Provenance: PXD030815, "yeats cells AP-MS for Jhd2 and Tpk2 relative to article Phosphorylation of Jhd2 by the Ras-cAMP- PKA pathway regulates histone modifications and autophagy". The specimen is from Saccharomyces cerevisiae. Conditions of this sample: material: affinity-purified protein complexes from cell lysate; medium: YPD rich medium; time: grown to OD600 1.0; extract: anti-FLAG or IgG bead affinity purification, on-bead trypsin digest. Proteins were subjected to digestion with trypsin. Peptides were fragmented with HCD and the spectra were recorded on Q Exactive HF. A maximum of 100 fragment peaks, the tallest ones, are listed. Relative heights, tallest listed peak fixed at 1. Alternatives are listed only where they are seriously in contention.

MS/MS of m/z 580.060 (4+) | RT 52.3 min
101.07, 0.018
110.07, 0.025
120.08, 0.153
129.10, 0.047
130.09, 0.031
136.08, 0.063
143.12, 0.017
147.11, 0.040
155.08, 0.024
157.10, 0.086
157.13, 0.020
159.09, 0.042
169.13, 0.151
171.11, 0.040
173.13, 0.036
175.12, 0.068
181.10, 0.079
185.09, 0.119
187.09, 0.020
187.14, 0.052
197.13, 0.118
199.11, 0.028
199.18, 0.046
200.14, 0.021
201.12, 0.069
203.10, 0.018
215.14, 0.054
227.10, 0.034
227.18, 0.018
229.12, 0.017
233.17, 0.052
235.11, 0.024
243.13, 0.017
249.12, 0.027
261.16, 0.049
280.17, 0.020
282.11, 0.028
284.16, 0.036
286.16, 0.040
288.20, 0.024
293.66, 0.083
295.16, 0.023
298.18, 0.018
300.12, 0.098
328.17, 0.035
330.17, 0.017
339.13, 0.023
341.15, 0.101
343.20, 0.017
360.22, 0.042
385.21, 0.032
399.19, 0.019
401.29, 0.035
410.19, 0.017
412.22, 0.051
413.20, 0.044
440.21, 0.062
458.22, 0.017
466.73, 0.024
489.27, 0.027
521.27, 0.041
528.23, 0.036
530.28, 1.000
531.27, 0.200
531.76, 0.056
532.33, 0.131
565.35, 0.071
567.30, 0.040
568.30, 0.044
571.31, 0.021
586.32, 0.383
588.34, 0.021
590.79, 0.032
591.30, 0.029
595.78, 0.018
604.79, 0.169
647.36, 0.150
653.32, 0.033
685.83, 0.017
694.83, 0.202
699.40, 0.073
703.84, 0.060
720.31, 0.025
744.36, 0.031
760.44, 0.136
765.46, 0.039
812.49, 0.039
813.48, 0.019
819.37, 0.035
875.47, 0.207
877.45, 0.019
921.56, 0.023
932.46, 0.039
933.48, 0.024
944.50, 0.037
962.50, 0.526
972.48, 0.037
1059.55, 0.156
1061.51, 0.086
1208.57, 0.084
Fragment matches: 586.32 = y5, 694.83 = b12-H2O^2, 604.79 = b10^2, 120.08 = immonium F, 185.09 = b2-H2O, 341.15 = internal PEN, 1061.51 = b9, 1208.57 = b10, 293.66 = y5^2, 699.40 = y6, 440.21 = internal PENV, 703.84 = b12^2, 129.10 = y1-H2O, 568.30 = y5-H2O, 360.22 = y3, 147.11 = y1, 812.49 = y7, 932.46 = b8, 819.37 = b7, 653.32 = b11^2, 744.36 = b13-H2O^2, 130.09 = y1-NH3, 489.27 = y4, 720.31 = b6, 110.07 = immonium H, 466.73 = b8^2, 280.17 = internal PTV-H2O, 101.07 = immonium Q, 203.10 = b2, 298.18 = internal PTV, 595.78 = b10-H2O^2, 410.19 = b7^2, 343.20 = y3-NH3, 458.22 = b8-NH3^2
ID: TTQDHHVIEFPTVLLPENVK
Conf.: 99%
Mods: none
Chemical formula: C105H165N27O32
Calculated monoisotopic mass: 2316.2114 Da
Explained intensity: 31%
Protein: Chitin biosynthesis protein CHS5 (CHS5, Q12114)
Residues: 21-40
Order not shown by the fragments: Q3-H6, N18-V19